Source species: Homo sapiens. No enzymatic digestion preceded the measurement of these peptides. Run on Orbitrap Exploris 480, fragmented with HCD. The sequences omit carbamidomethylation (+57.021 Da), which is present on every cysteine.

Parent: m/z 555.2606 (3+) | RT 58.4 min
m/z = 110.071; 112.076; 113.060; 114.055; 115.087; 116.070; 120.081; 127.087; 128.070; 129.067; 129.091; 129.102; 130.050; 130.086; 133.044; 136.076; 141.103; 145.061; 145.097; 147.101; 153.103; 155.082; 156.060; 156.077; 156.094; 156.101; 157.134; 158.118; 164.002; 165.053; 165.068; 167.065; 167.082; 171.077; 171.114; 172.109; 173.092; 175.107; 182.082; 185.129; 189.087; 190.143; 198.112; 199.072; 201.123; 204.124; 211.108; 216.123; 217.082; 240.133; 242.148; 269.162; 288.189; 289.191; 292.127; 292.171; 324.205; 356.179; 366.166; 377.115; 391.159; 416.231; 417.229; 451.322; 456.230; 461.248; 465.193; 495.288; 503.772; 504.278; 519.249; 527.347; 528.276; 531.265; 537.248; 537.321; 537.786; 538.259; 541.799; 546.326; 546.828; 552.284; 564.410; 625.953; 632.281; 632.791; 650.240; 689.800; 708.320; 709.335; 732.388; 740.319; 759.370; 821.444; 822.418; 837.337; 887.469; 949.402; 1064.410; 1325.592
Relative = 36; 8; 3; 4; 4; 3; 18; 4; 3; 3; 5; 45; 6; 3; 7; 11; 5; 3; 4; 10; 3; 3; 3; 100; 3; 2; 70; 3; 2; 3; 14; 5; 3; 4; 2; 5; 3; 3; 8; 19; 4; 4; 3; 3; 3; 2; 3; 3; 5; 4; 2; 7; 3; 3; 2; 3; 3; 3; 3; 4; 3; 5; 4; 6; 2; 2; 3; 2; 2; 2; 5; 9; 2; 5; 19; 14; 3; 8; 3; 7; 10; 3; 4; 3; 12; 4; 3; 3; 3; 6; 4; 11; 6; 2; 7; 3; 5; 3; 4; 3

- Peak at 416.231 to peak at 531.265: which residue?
  Measured gap 115.034 versus residue mass 115.027: a match to aspartate (D).

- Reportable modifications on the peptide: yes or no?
  None to report.

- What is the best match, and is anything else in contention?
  {"ALTDCSEKDLDFLH": "99%"}

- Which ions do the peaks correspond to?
  immonium H 110.071, immonium F 120.081, immonium C(cam) 133.044, y1 156.077, a2 157.134, b2 185.129, int TD-CO 189.087, int TD-H2O 199.072, int TD 217.082, y2 269.162, int TDC 377.115, y3 416.231, y4 531.265, y10++ 632.281, y11++ 689.800, y12++ 740.319, y6 759.370, y7 887.469